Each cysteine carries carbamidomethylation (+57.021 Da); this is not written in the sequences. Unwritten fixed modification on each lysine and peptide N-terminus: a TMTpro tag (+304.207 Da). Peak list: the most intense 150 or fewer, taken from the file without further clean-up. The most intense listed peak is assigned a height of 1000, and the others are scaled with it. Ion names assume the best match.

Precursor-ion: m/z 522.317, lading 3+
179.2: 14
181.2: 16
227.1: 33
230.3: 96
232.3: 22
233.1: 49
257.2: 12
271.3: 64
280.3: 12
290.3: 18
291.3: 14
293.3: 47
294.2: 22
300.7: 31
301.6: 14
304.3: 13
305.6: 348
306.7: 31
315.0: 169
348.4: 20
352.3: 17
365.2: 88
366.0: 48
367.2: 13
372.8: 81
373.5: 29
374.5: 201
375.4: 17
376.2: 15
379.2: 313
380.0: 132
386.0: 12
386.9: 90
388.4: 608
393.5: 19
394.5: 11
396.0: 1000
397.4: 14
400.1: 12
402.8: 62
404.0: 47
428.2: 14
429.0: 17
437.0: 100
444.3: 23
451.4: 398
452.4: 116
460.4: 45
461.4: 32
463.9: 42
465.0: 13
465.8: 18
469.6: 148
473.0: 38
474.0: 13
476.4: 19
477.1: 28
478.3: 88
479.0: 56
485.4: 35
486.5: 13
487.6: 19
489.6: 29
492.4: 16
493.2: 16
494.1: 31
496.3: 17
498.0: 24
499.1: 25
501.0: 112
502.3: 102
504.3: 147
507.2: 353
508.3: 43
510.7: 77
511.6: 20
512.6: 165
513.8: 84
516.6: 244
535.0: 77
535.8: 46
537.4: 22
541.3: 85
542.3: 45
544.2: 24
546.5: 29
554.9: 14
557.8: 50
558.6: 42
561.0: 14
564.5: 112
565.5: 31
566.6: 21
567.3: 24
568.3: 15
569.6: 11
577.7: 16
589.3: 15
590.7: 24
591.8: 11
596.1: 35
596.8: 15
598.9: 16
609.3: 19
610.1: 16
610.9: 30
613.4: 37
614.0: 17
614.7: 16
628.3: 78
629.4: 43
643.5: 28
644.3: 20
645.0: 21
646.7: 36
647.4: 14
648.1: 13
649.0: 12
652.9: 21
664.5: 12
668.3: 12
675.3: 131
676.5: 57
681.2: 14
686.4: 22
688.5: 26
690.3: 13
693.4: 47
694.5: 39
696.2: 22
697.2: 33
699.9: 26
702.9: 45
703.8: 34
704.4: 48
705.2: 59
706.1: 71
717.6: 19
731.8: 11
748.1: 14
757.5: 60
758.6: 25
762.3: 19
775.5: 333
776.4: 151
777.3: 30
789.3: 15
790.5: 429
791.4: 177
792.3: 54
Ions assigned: 315.0 = b3++ | 379.2 = b4-H2O++ | 386.9 = y4-H2O++ | 388.4 = b4++ | 396.0 = y4++ | 437.0 = b5++ | 451.4 = y1+ | 452.4 = y1+ M+1 | 469.6 = y5++ | 516.6 = precursor-H2O+++ | 541.3 = b2+ | 564.5 = y2+ | 565.5 = y2+ M+1 | 628.3 = b3+ | 629.4 = b3+ M+1 | 693.4 = y3+ | 775.5 = b4+ | 776.4 = b4+ M+1 | 790.5 = y4+ | 791.4 = y4+ M+1
Possible sequences:
  VHSFPT[Formyl]LK (confidence 90%)
Monoisotopic mass: 1563.9270 Da | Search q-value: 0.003 | Protein: Protein disulfide-isomerase (P4hb, P09103) | Observed mass: 1563.929 Da | Order taken from the database: V1-H2

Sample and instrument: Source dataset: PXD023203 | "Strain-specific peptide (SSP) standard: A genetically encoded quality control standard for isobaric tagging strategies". The sample was prepared from Mus musculus. Sample conditions: material: liver; mixed channels: liver from 8 mouse strains (129S1/SvImJ, A/J, C57BL/6J, CAST/EiJ, NOD/ShiLtJ, NZO/HlLtJ, PWK/PhJ, WSB/EiJ). The peptides result from digestion with trypsin. The peptide ions were fragmented by CID; the mass spectrometer was Orbitrap Eclipse. Expect fragment mass errors of up to 0.5 m/z.